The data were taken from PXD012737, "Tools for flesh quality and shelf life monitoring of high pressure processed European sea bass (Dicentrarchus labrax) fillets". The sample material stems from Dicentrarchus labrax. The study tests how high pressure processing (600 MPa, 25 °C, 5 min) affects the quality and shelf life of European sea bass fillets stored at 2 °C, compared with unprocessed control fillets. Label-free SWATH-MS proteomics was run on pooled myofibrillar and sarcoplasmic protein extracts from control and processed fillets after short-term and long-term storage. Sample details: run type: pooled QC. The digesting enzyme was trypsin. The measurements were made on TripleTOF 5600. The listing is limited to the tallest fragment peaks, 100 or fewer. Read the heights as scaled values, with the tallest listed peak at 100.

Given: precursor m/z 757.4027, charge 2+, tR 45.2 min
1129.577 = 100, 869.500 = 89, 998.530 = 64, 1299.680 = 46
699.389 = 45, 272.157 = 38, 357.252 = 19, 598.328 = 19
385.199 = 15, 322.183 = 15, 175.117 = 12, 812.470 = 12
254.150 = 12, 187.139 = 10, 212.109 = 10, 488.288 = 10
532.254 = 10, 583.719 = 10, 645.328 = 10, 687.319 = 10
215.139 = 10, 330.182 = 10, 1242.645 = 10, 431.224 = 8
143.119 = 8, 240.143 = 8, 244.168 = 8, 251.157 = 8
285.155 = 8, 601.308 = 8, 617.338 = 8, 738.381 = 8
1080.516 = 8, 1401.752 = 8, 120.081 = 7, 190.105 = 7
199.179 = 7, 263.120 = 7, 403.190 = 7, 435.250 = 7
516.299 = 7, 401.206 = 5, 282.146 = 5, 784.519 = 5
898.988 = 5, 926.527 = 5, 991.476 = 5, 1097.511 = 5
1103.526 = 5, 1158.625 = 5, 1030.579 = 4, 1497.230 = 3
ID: ITGLMEGLTYIFR
ID confidence: strong, 90%
Other candidates: n/a
PTMs: none
Elemental formula: C70H112N16O19S
Mass error: -6.7 ppm
Backbone bonds with an ion: 10 of 12
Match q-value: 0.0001
Protein match: Titin (A0A8P4FY84)
Position in protein: 7701-7713
Neutral mass: 1512.791 Da
Fragment annotation:
120.081: imm(F)
175.117: y1
215.139: b2
244.168: a3
254.150: b3-H2O
272.157: b3
322.183: y2
401.206: internal EGLT
435.250: y7 2+
598.328: y4
645.328: b6
699.389: y5
812.470: y6
869.500: y7
998.530: y8
1129.577: y9
1242.645: y10
1299.680: y11